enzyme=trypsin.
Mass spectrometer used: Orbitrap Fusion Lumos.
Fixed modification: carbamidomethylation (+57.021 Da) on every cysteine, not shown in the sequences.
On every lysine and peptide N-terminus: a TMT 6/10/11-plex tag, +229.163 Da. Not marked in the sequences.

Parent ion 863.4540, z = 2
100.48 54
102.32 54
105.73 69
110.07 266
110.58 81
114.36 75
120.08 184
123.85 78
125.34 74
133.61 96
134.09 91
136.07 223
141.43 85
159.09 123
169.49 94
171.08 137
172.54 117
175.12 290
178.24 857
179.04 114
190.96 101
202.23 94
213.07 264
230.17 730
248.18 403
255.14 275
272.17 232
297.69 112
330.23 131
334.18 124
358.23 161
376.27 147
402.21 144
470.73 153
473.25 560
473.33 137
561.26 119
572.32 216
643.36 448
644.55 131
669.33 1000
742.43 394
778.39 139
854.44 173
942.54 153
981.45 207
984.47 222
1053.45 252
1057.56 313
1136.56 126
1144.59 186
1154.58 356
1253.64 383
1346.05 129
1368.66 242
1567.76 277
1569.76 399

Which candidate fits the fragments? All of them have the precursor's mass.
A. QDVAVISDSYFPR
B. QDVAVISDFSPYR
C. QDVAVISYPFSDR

Answer: A, QDVAVISDSYFPR. Number of matched b and y ions: 15 for A, 13 for B and 11 for C.

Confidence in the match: high
What each peak is: y1 (175.12), y2 (272.17), y5 (669.33), y8 (984.47), y10 (1154.58), y11 (1253.64), y12 (1368.66), b1 (358.23), b2 (473.25), b3 (572.32), b4 (643.36), b5 (742.43), b7 (942.54), b8 (1057.56), b9 (1144.59), y2-NH3 (255.14), y3-NH3 (402.21), y10-H2O (1136.56), a1 (330.23), prec-H2O 2+ (854.44), F immonium (120.08), Y immonium (136.07), whole tag (230.17)